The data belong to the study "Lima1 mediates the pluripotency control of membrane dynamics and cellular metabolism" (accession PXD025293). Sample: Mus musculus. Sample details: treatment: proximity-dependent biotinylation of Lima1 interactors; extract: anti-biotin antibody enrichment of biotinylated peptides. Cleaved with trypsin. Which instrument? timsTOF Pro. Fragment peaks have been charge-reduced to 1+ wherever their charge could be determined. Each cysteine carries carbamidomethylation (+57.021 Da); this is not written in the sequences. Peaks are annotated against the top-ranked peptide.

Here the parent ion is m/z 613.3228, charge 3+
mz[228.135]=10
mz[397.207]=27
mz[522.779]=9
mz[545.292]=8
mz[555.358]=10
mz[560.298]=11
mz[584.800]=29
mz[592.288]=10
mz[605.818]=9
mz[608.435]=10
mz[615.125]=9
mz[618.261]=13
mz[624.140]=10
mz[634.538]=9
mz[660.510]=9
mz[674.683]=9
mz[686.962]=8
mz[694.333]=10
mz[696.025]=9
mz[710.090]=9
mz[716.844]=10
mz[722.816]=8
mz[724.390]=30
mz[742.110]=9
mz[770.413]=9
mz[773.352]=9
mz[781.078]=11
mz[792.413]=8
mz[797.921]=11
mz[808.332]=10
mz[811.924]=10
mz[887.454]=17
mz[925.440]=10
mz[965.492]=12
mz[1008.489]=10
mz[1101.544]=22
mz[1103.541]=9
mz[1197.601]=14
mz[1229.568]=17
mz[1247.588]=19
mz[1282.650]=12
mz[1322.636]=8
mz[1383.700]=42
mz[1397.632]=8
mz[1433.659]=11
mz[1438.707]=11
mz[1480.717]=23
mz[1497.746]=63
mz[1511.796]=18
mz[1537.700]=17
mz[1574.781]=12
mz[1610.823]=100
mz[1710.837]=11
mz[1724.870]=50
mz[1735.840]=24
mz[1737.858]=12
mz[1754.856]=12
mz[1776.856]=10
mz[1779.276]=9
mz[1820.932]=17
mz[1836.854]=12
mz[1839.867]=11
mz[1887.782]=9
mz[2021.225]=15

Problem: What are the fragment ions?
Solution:
  397.21 y3
  724.39 y6
  584.80 y10^2+
  1282.65 y11
  1383.70 y12
  1497.75 y13
  1610.82 y14
  1724.87 y15
  228.14 b2
  1480.72 y13-17
  605.82 b11-17^2+

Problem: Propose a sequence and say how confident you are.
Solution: LNLNTNHGHILVDYSK
Estimated confidence: 0.99

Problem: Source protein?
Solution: Glucose-6-phosphate isomerase (Gpi, P06745), residues 42 to 57 (other genes whose proteins hold it: 1).